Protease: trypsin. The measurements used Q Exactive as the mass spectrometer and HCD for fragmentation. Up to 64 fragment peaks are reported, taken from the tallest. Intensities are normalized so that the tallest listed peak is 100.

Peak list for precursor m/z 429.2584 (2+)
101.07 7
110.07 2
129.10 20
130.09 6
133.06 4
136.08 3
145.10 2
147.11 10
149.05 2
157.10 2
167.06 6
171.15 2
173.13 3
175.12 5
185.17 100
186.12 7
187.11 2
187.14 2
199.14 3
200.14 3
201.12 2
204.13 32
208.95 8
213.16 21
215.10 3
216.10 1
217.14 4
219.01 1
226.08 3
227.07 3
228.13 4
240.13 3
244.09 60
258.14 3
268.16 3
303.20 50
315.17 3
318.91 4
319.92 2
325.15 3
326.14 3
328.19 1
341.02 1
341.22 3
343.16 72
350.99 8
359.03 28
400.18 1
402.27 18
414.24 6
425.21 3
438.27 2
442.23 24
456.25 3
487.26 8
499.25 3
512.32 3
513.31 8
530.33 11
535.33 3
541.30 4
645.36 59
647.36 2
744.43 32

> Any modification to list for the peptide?
Nope.

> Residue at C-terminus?
K, that is, lysine.

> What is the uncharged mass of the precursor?
The m/z less the proton mass (1.00728), all multiplied by 2, is 856.502 Da.

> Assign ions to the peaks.
147.11 (y(1)) | 204.13 (y(2)) | 303.20 (y(3)) | 402.27 (y(4)) | 530.33 (y(5)) | 645.36 (y(6)) | 744.43 (y(7)) | 213.16 (b(2)) | 328.19 (b(3)) | 456.25 (b(4)) | 129.10 (y(1)-H2O) | 130.09 (y(1)-NH3) | 186.12 (y(2)-H2O) | 187.11 (y(2)-NH3) | 513.31 (y(5)-NH3) | 185.17 (a(2)) | 157.10 (internal VG) | 171.15 (internal VV-CO) | 199.14 (internal VV) | 200.14 (internal QV-CO) | 215.10 (internal VD) | 216.10 (internal DQ-CO) | 228.13 (internal QV) | 244.09 (internal DQ) | 343.16 (internal VDQ) | 442.23 (internal VDQV) | 101.07 (immonium Q)

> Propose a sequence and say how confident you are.
- IVDQVVGK	99%